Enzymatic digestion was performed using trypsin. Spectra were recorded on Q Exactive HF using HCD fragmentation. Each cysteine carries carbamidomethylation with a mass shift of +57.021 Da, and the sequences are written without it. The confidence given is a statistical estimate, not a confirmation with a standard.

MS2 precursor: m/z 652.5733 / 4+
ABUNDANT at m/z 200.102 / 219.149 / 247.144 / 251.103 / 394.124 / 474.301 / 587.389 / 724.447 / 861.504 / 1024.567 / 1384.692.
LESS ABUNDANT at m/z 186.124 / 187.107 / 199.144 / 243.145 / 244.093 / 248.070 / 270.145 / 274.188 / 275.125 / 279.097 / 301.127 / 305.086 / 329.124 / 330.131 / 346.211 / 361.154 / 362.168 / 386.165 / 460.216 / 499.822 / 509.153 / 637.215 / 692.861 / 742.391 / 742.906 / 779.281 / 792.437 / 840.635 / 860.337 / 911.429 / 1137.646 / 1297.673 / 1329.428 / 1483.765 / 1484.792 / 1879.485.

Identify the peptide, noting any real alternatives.
AAGADYDDVFVVSCLYHHISIVR (99%)

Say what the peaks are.
724.45 y6, 861.50 y7, 1024.57 y8, 474.30 y4, 587.39 y5, 251.10 internal DY-CO, 394.12 internal DYD, 1384.69 y11, 219.15 internal VF-CO, 247.14 internal VF, 200.10 b3, 279.10 internal DY, 244.09 internal GAD, 779.28 b8, 1137.65 y9, 1483.77 y12, 248.07 internal SC, 1297.67 y10, 742.39 y12++, 509.15 internal DYDD, 330.13 internal DDV, 692.86 y11++, 274.19 y2, 199.14 internal VV, 301.13 internal YH, 362.17 internal DVF, 275.13 internal HH, 187.11 internal VS, 361.15 internal SCL, 386.17 b5, 346.21 internal VFV, 860.34 b9-H2O

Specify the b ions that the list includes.
b3, b5 and b8.